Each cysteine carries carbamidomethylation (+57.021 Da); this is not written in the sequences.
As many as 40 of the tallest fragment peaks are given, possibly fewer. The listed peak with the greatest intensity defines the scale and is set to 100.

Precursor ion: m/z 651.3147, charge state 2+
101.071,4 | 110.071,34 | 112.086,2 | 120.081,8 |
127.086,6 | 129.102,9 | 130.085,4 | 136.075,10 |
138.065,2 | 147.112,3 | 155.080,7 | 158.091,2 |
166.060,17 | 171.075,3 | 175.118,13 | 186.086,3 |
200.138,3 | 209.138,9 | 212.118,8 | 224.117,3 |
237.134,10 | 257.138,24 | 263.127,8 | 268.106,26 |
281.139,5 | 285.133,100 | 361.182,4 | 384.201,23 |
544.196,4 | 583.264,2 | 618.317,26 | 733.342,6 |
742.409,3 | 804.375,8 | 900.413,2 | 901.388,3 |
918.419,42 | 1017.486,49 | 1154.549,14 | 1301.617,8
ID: FHVNADGSLGER
P(correct): 0.99
Close rivals: none close
Modified residues: none
Precursor mass error: -0.9 ppm
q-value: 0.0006
Stretches of unproven order: G7-L9, G10-E11
Peak annotations: 175.118 is y(1)+ | 361.182 is y(3)+ | 618.317 is y(6)+ | 733.342 is y(7)+ | 804.375 is y(8)+ | 918.419 is y(9)+ | 1017.486 is y(10)+ | 1154.549 is y(11)+ | 285.133 is b(2)+ | 384.201 is b(3)+ | 158.091 is y(1)-NH3+ | 900.413 is y(9)-H2O+ | 901.388 is y(9)-NH3+ | 257.138 is a(2)+ | 1301.617 is precursor+ | 186.086 is internal NA | 209.138 is internal HV-CO | 237.134 is internal HV | 110.071 is imm(H) | 112.086 is imm(R-NH3) | 120.081 is imm(F)

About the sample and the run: The proteins were cleaved with trypsin. The peptides were measured on Q Exactive. Charge deconvolution was applied to those fragments whose charge was readable.